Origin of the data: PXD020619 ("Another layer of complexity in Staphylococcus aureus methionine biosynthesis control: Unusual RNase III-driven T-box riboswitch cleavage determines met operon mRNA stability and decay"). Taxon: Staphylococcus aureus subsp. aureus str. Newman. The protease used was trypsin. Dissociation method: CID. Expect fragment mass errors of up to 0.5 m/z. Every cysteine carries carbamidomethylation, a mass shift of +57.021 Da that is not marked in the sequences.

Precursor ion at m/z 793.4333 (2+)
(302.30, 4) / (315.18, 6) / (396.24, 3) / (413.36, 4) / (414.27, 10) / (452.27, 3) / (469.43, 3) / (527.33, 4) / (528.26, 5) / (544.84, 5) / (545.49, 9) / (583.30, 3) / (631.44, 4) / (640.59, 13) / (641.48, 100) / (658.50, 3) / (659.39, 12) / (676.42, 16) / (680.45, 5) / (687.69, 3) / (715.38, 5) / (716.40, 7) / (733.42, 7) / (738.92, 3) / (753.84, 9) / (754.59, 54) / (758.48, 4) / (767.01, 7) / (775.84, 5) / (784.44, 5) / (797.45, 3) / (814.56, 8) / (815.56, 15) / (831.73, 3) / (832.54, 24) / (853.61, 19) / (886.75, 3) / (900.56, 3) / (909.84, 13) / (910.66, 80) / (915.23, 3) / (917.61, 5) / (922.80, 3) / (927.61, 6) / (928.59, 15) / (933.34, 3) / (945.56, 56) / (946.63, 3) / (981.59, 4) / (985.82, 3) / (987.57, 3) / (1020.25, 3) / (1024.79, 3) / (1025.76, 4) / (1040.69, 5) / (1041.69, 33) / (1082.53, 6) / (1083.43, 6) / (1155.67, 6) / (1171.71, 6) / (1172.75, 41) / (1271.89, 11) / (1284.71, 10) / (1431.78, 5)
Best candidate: SNLVMMGVLPLEFK[+8.0142] 99%
Modified residues: a heavy SILAC label on K14
Monoisotopic mass: 1584.8499 Da
Share of listed intensity explained: 79%
Bond coverage: 9 of 13
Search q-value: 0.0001
From protein: Aconitate hydratase A (acnA, P63433)
Location: 813-826
Order not fixed by the main ion series: S1-L3, P10-E12
Marked peaks:
mz,ion
641.48,y5
910.66,y8
945.56,b9
754.59,y6
1172.75,y10
1041.69,y9
832.54,b8
853.61,y7
676.42,b6
815.56,b8-NH3
928.59,b9-NH3
659.39,b6-NH3
1271.89,y11
414.27,b4 or y3-NH3
1284.71,b12
545.49,b5
814.56,b8-H2O
733.42,b7
716.40,b7-NH3
315.18,b3
927.61,b9-H2O
528.26,b5-NH3
1431.78,b13
715.38,b7-H2O
917.61,a9
1025.76,b10-NH3
302.30,y2
413.36,y3-H2O
946.63,b9 iso1
658.50,b6-H2O
396.24,b4-H2O